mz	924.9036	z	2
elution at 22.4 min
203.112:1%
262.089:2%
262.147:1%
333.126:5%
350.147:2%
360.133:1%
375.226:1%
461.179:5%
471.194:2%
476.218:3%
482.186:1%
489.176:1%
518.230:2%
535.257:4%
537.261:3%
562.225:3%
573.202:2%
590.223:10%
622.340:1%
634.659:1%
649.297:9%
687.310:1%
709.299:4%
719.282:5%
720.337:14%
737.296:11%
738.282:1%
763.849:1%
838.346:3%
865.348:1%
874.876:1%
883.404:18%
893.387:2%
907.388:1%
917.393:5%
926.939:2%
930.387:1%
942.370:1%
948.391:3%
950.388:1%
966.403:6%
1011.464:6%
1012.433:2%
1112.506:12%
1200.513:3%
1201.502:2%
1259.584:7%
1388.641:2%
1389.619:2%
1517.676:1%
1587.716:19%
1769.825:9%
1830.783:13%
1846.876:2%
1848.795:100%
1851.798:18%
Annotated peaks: 375.226: y3 | 535.257: y4 | 649.297: y5 | 720.337: y6 | 883.404: y7 | 1011.464: y8 | 1112.506: y9 | 1259.584: y10 | 1388.641: y11 | 1587.716: y13 | 262.089: b2 | 333.126: b3 | 461.179: b4 | 590.223: b5 | 737.296: b6 | 838.346: b7 | 966.403: b8 | 1200.513: b10 | 518.230: y4-NH3 | 573.202: b5-NH3 | 719.282: b6-H2O | 948.391: b8-H2O | 709.299: a6 | 1848.795: p | 360.133: C[Carbamidomethyl]AQ internal | 476.218: AQEF internal | 489.176: C[Carbamidomethyl]AQE internal
Candidate: TC[Carbamidomethyl]AQEFTQYANC[Carbamidomethyl]LDK 0.99
Theoretical neutral mass: 1847.7818 Da
Mass error: +5.8 ppm
Intensity explained: 76%
Measured neutral mass: 1847.793 Da
Residues whose order the peaks leave open: T1-C2, L13-K15

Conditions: The digesting enzyme was trypsin. MS/MS acquired on timsTOF Pro.